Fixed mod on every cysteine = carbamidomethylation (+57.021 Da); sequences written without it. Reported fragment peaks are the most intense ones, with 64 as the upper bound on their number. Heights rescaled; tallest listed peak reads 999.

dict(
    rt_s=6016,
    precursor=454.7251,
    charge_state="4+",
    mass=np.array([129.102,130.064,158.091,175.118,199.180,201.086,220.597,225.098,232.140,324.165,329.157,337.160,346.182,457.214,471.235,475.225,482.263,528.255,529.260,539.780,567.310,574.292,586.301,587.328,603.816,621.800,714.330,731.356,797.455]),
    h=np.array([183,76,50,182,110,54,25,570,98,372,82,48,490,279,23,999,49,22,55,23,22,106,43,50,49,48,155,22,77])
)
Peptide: SHVFGWKAEEAVENGR
Est. probability: 0.99
Calculated mass: 1814.8700 Da | Precursor error: +0.7 ppm | Intensity explained: 81% | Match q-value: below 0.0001 | Protein's organism: Pseudomonas putida | Residues whose order the peaks leave open: S1-H2, K7-A11
Fragment annotation:
475.225: y4
225.098: b2
346.182: y3
324.165: b3
457.214: y4-18
175.118: y1
714.330: b6
574.292: y5
232.140: y2
329.157: y3-17
201.086: internal AE
158.091: y1-17
621.800: b11(2+)
471.235: b4
528.255: b5

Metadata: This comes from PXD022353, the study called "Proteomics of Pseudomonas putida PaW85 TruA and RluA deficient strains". Derived from Pseudomonas putida KT2440. The peptides come from proteins digested with trypsin. Spectra were acquired on LTQ Orbitrap XL.